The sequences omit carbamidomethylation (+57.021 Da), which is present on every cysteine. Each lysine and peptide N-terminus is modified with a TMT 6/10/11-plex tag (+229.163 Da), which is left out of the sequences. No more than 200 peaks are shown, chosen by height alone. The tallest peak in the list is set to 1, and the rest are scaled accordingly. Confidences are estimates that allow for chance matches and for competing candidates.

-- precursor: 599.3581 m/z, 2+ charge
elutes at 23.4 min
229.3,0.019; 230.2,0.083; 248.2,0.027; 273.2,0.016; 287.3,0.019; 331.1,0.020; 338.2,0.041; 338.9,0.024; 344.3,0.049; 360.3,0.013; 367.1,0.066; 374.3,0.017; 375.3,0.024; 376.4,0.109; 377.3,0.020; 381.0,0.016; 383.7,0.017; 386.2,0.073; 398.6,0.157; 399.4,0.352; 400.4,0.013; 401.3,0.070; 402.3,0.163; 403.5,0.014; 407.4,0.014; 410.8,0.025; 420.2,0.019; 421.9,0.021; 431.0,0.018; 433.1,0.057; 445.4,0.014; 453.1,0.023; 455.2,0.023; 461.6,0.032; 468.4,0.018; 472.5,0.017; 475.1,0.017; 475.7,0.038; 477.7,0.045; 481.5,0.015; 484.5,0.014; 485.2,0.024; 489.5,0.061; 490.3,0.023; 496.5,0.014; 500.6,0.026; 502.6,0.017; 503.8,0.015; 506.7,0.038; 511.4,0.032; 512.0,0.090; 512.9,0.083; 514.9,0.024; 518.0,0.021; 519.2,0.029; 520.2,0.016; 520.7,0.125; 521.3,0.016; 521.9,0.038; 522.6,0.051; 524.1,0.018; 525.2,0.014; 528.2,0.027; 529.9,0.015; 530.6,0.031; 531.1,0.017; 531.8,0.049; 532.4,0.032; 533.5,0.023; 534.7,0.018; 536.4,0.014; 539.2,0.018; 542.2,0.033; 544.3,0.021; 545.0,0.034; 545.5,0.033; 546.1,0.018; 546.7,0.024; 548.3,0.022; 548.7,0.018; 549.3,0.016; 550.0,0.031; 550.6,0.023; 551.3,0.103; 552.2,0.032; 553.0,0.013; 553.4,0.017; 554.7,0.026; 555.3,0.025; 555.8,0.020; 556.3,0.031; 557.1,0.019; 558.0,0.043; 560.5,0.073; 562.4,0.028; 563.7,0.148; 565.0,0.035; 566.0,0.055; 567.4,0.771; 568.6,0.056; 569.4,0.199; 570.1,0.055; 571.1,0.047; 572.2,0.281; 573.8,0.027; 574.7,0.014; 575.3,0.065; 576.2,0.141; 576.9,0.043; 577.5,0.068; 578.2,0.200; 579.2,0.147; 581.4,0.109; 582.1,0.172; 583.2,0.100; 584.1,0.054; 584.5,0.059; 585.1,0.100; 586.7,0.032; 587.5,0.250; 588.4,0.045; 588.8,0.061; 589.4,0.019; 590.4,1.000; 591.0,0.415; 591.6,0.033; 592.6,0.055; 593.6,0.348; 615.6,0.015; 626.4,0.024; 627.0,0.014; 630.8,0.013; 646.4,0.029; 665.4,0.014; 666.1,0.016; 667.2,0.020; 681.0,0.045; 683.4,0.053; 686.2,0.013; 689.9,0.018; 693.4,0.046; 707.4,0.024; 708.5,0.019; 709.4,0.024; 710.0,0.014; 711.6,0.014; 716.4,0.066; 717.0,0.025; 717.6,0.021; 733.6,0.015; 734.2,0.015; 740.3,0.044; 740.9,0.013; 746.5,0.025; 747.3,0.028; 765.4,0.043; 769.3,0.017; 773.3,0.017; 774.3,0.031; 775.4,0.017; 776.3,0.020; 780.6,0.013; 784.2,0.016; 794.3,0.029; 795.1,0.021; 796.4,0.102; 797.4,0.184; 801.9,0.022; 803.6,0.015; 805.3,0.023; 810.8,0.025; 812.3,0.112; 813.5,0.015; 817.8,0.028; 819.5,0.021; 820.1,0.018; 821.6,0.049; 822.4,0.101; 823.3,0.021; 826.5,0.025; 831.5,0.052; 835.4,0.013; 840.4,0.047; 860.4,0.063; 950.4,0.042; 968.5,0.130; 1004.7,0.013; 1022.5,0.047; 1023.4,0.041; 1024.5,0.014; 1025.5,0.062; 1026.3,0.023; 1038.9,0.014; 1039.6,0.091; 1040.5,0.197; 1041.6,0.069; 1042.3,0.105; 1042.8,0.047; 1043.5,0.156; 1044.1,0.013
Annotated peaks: 590.4 [parent-H2O 2+], 376.4 [y1], 822.4 [b6], 831.5 [y6], 765.4 [b5], 532.4 [y3], 646.4 [y4], 823.3 [b6 isotope], 377.3 [y1 isotope]
Possible peptides:
1) HNANVGK - good, 90%
Theoretical neutral mass: 1196.7031 Da | Intensity explained: 12% | Bond coverage: 5 of 6 | Protein: Ankyrin repeat domain-containing protein 13D (Ankrd13d, Q6PD24) | Position in protein: 62-68 | Protein's organism: Mus musculus | Neutral mass: 1196.702 Da

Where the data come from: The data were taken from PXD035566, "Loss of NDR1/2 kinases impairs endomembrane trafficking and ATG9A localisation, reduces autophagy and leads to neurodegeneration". The biological source of the sample is Mus musculus. Experimental condition: strain: C57BL/6J background; material: hippocampus; time: postnatal day 20; extract: total proteome (phospho-enrichment flow-through), high-pH reversed-phase fraction; tmt mix: 5 control and 5 Ndr1/2 double knockout hippocampi; fraction: high-pH fraction 4. enzyme=trypsin. Instrument: Orbitrap Eclipse, CID. Fragment m/z values are accurate only to about 0.5.